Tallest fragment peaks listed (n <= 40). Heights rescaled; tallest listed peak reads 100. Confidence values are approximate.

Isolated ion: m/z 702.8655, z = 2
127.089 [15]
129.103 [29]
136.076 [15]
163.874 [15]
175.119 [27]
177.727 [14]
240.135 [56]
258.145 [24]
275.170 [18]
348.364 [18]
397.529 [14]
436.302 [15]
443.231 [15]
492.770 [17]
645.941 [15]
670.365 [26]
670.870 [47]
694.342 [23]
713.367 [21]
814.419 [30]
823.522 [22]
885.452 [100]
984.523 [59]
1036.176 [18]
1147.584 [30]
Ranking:
#1 GSLYVATTHTQAR - near certain
Mods: none
Elemental formula: C60H97N19O20
Error: +0.5 ppm
Matched intensity: 58%
Bonds covered: 6 of 12
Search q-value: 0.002
Observed mass: 1403.716 Da
Ions assigned:
136.076 imm Y
175.119 y1
240.135 b3-H2O
258.145 b3
443.231 y8++
492.770 y9++
713.367 y6
814.419 y7
885.452 y8
984.523 y9
1147.584 y10

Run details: The proteins had been digested by trypsin. Acquisition: HCD on LTQ Orbitrap Elite.